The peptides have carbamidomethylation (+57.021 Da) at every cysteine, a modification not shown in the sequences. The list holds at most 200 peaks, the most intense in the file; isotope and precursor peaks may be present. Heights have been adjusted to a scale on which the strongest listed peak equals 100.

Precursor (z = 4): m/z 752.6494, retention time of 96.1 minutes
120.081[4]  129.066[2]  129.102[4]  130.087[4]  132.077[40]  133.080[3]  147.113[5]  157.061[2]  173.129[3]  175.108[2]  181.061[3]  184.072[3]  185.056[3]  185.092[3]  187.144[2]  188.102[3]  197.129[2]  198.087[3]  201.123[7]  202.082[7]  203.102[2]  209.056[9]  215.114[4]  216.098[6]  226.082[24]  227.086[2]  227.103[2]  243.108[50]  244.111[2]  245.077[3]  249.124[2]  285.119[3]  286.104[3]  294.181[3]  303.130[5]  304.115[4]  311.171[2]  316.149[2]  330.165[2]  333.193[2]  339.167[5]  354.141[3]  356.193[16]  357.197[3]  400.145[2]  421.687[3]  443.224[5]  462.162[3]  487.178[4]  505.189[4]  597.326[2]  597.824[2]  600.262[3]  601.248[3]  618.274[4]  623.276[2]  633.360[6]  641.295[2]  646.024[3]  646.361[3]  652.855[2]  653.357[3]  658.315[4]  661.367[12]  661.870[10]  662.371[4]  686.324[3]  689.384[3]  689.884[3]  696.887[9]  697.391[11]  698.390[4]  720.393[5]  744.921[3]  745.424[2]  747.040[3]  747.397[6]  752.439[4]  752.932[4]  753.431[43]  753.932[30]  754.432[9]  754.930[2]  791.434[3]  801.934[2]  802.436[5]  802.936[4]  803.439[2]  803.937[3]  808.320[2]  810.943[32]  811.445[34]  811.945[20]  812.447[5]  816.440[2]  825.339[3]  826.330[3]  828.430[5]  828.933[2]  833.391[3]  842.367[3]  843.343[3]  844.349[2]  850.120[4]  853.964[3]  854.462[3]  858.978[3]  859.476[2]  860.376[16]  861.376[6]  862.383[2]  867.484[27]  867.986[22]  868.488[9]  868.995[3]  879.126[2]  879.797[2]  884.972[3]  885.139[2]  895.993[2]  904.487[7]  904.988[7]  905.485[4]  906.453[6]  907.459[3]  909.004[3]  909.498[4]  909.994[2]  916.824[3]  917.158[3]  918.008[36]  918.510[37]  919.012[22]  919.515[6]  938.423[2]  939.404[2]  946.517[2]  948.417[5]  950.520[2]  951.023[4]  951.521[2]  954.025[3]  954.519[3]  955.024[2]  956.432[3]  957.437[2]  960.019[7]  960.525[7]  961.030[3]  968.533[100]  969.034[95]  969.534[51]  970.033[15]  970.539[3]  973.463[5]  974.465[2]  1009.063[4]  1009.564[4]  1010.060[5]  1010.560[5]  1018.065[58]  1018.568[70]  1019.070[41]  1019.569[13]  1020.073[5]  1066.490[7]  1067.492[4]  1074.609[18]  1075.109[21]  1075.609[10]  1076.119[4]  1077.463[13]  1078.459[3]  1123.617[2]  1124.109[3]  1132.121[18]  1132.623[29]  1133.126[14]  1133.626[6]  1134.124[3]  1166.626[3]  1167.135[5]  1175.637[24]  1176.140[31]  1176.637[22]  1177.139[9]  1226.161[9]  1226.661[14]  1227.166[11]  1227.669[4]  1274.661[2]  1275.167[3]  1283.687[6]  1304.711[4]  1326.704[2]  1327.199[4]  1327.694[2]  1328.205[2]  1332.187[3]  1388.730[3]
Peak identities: 147.113 is y1+; 333.193 is y2+; 661.367 is y10++; 696.887 is y11++; 810.943 is y13++; 867.484 is y14++; 918.008 is y15++; 968.533 is y16++; 646.024 is y16+++; 1018.065 is y17++; 1074.609 is y18++; 1132.121 is y19++; 1175.637 is y20++; 1226.161 is y21++; 1326.704 is y23++; 243.108 is b2+; 356.193 is b3+; 443.224 is b4+; 658.315 is b6+; 860.376 is b8+; 973.463 is b9+; 129.102 is y1-H2O+; 130.087 is y1-NH3+; 1304.711 is y10-NH3+; 652.855 is y10-NH3++; 744.921 is y12-NH3++; 801.934 is y13-H2O++; 802.436 is y13-NH3++; 858.978 is y14-NH3++; 909.004 is y15-H2O++; 909.498 is y15-NH3++; 960.019 is y16-NH3++; 1009.063 is y17-H2O++; 1123.617 is y19-NH3++; 1166.626 is y20-H2O++; 1167.135 is y20-NH3++; 1274.661 is y22-NH3++; 226.082 is b2-NH3+; 339.167 is b3-NH3+; 641.295 is b6-NH3+; 842.367 is b8-H2O+; 843.343 is b8-NH3+; 956.432 is b9-NH3+; 215.114 is a2+; 173.129 is int LS-CO; 175.108 is int TT-CO; 184.072 is int SN-H2O; 185.092 is int TT-H2O; 188.102 is int NT-CO; 198.087 is int NT-H2O; 201.123 is int LS; 202.082 is int SN; 203.102 is int TT; 216.098 is int NT; 285.119 is int SNT-H2O; 286.104 is int TSD-H2O; 303.130 is int SNT; 304.115 is int TSD; 316.149 is int SDI; 330.165 is int TLD; 227.086 is b2-NH3+ isotope; 244.111 is b2+ isotope; 357.197 is b3+ isotope; 646.361 is y16+++ isotope; 653.357 is y10-NH3++ isotope; 661.870 is y10++ isotope; 662.371 is y10++ 2nd isotope; 697.391 is y11++ isotope; 745.424 is y12-NH3++ isotope; 802.936 is y13-NH3++ isotope; 803.439 is y13-NH3++ 2nd isotope; 803.937 is y13-NH3++ 3rd isotope; 811.445 is y13++ isotope; 811.945 is y13++ 2nd isotope; 812.447 is y13++ 3rd isotope; 844.349 is b8-NH3+ isotope; 859.476 is y14-NH3++ isotope; 861.376 is b8+ isotope; 862.383 is b8+ 2nd isotope; 867.986 is y14++ isotope; 868.488 is y14++ 2nd isotope; 868.995 is y14++ 3rd isotope; 909.994 is y15-NH3++ isotope; 918.510 is y15++ isotope; 919.012 is y15++ 2nd isotope; 919.515 is y15++ 3rd isotope; 957.437 is b9-NH3+ isotope; 960.525 is y16-NH3++ isotope; 961.030 is y16-NH3++ 2nd isotope; 969.034 is y16++ isotope; 969.534 is y16++ 2nd isotope; 970.033 is y16++ 3rd isotope; 974.465 is b9+ isotope; 1009.564 is y17-H2O++ isotope; 1010.060 is y17-H2O++ 2nd isotope; 1010.560 is y17-H2O++ 3rd isotope; 1018.568 is y17++ isotope; 1019.070 is y17++ 2nd isotope; 1019.569 is y17++ 3rd isotope; 1075.109 is y18++ isotope; 1075.609 is y18++ 2nd isotope; 1076.119 is y18++ 3rd isotope; 1124.109 is y19-NH3++ isotope; 1132.623 is y19++ isotope; 1133.126 is y19++ 2nd isotope; 1133.626 is y19++ 3rd isotope; 1176.140 is y20++ isotope; 1176.637 is y20++ 2nd isotope; 1177.139 is y20++ 3rd isotope; 1226.661 is y21++ isotope; 1227.166 is y21++ 2nd isotope; 1227.669 is y21++ 3rd isotope; 1275.167 is y22-NH3++ isotope; 1327.199 is y23++ isotope; 1327.694 is y23++ 2nd isotope; 1328.205 is y23++ 3rd isotope
Possible identities: {"NQLSNTSDIVTTLDLAPPTRRLMHWK": 0.99}
Mods: none
Calculated monoisotopic mass: 3006.5709 Da
Precursor mass error: -0.8 ppm
Share of listed intensity explained: 77%
Bond coverage: 16 of 25
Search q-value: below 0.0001
From protein: Double-strand-break repair protein rad21 homolog isoform X1 (LOC113505782, A0A7E5WU87)
Position in protein: 418-443

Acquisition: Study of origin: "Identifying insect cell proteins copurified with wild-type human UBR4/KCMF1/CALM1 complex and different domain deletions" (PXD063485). The sample originates from Trichoplusia ni. Experimental condition: strain: High Five cells; material: purified recombinant human UBR4/KCMF1/CALM1 complex with copurified insect proteins; extract: HisTrap affinity and size-exclusion purification. enzyme=trypsin. Run on Orbitrap Exploris 480, fragmented with HCD.